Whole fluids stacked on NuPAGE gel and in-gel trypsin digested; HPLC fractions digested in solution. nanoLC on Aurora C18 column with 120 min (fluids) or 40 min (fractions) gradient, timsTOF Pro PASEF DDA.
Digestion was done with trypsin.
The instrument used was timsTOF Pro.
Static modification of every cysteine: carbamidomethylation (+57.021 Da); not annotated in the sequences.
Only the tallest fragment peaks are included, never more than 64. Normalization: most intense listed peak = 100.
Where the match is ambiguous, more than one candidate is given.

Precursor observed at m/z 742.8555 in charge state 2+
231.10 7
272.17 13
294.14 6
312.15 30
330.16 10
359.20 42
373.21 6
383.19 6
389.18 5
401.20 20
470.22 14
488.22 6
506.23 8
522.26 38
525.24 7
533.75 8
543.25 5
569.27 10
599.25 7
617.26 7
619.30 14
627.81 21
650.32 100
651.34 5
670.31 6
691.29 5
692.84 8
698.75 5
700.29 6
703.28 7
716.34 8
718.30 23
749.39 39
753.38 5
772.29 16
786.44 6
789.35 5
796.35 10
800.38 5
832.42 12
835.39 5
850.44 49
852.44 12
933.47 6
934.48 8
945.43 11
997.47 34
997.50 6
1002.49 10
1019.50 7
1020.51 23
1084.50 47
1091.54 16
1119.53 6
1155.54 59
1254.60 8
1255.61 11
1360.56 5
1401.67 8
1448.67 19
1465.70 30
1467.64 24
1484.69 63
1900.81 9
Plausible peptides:
- ETVASM[Oxidation]TVQYSPR | firm
Modified residues: oxidation on M6; Mass error: -0.8 ppm; Share of listed intensity explained: 69%; Backbone bonds with an ion: 10 of 12; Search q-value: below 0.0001; Neutral mass: 1483.696 Da; Order not shown by the fragments: E1-T2, P12-R13
Marked peaks: 231.10 [b2]; 272.17 [y2]; 312.15 [b3-H2O]; 330.16 [b3]; 359.20 [y3]; 373.21 [a4]; 383.19 [b4-H2O]; 401.20 [b4]; 470.22 [b5-H2O]; 522.26 [y4]; 533.75 [y9-H2O^2]; 569.27 [y10-H2O^2]; 617.26 [b6-H2O]; 627.81 [y11^2]; 650.32 [y5]; 718.30 [b7-H2O]; 749.39 [y6]; 850.44 [y7]; 933.47 [y8-CH4SO]; 945.43 [b9-H2O]; 997.47 [y8]; 1020.51 [y9-CH4SO]; 1084.50 [y9]; 1091.54 [y10-CH4SO]; 1155.54 [y10]; 1254.60 [y11]; 1255.61 [y11 M+1]; 1484.69 [prec]